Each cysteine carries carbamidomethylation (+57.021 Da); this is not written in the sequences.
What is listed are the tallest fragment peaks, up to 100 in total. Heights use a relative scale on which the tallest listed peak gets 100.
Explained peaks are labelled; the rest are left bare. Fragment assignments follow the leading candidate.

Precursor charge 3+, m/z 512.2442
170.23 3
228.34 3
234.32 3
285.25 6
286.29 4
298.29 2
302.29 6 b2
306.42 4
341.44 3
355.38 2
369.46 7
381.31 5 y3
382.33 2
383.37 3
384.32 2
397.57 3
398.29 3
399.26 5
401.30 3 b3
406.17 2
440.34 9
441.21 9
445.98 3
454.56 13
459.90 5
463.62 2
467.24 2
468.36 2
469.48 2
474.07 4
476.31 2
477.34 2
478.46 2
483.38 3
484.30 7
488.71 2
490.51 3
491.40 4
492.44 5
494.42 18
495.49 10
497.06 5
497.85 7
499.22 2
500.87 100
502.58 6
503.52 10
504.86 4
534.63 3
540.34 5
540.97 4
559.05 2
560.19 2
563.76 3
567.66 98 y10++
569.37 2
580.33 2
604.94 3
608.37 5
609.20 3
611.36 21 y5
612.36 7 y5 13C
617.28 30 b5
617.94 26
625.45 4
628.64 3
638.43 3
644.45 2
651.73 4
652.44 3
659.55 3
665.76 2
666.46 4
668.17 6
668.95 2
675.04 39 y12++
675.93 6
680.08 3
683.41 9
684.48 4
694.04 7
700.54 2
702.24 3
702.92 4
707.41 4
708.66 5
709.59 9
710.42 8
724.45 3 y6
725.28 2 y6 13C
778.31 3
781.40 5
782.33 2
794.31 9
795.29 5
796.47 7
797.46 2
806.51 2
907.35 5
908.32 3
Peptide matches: {"WDVTDHGLTEAYK": "very strong, 99%"}
PTMs: none | Explained intensity: 30% | Cleavages seen: 7 of 12 | Protein match: Uncharacterized protein (CHLRE_11g468377v5, A0A2K3D855) | Taxon: Chlamydomonas reinhardtii | Residues whose order the peaks leave open: T4-D5, H6-G7, T9-E10, A11-K13

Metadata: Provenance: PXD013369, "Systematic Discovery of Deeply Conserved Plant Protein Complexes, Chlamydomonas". The origin of the sample is Chlamydomonas reinhardtii. Recorded for this sample: run type: fraction series; material: whole cells; fraction: 50. Cleaved with trypsin. Fragmentation technique: CID. Fragment masses are of low resolution, good to about 0.5 m/z.